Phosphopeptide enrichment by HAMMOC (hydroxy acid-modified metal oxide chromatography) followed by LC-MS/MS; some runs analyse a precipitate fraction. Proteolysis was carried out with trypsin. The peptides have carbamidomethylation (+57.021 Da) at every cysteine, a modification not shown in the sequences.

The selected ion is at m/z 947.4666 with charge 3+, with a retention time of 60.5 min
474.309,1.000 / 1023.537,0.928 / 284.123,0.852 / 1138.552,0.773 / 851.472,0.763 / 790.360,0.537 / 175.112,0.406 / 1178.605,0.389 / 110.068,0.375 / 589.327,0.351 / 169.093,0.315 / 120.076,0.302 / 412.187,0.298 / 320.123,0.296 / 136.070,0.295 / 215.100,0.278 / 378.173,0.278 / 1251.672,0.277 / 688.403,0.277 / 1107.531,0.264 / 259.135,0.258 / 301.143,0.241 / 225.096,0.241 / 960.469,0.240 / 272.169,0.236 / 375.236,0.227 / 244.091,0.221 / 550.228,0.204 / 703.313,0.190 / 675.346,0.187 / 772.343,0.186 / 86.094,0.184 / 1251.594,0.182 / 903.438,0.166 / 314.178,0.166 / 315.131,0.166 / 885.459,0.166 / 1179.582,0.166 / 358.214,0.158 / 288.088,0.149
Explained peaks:
175.112: y1 +R
375.236: y3 +VT
474.309: y4 +V
589.327: y5 +D
688.403: y6 +V
851.472: y7 +Y
1023.537: y9 +GD
1138.552: y10 +D
1251.594: y11 +L
320.123: b3 +FDG
703.313: b6 +FVH
790.360: b7 +S
903.438: b8 +I
960.469: b9 +G
1107.531: b10 +F
1178.605: b11 +A
259.135: y2-NH3
358.214: y3-NH3
772.343: b7-H2O
885.459: b8-H2O
215.100: internal VD
225.096: internal HS
244.091: internal DQ
284.123: internal PAD
288.088: internal DGD
314.178: internal VDV
315.131: internal ADQ
378.173: internal DYV
412.187: internal PADQ
86.094: imm(L/I)
110.068: imm(H)
Match: FDGFVHSIGFAPADQLDGDYVDVVTR, very high
Precursor mass error: +11.5 ppm
Explained intensity: 83%
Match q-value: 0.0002
Precursor neutral mass: 2839.378 Da
Stretches of unproven order: F1-G3, F4-H6, P12-Q15, G18-D19, V24-T25